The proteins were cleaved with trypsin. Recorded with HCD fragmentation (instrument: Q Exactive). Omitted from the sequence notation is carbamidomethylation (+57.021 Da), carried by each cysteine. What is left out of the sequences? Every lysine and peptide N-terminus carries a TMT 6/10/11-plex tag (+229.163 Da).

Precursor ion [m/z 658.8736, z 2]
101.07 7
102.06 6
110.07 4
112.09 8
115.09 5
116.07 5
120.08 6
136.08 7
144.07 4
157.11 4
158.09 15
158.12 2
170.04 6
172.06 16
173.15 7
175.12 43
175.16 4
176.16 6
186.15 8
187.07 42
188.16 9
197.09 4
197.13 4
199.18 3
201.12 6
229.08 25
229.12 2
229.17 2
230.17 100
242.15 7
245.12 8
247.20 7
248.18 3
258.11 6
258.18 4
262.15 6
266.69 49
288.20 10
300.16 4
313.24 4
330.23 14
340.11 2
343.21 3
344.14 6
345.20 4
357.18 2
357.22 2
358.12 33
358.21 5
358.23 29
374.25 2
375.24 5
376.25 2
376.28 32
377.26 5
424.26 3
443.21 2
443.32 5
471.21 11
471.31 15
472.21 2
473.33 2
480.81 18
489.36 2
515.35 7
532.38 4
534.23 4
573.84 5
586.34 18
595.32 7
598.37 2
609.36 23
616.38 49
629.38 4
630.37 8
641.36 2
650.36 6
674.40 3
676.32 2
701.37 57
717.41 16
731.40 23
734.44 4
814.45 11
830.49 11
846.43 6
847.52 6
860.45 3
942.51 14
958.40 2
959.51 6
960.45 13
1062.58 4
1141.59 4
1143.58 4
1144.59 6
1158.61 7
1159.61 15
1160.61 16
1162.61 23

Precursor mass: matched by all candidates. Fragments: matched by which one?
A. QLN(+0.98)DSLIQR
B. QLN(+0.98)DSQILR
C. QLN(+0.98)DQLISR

Option C, QLN(+0.98)DQLISR. Compare the matched b and y ions: 9 for A, 10 for B and 12 for C.

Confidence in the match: 0.98
Ion assignments:
| m/z | ion |
|---|---|
| 101.07 | immonium Q |
| 112.09 | immonium R-NH3 |
| 157.11 | y1-H2O |
| 158.09 | y1-NH3 |
| 175.12 | y1 |
| 230.17 | cleaved tag |
| 245.12 | y2-NH3 |
| 262.15 | y2 |
| 330.23 | a1 |
| 344.14 | LN(+0.98)D internal |
| 357.18 | DQL internal |
| 357.22 | y3-H2O |
| 358.21 | y3-NH3 |
| 358.23 | b1 |
| 375.24 | y3 |
| 443.32 | a2 |
| 471.31 | b2 |
| 472.21 | LN(+0.98)DQ internal |
| 586.34 | b3 |
| 598.37 | y5-H2O |
| 616.38 | y5 |
| 650.36 | p-NH3++ |
| 701.37 | b4 |
| 731.40 | y6 |
| 846.43 | y7 |
| 942.51 | b6 |
| 959.51 | y8 |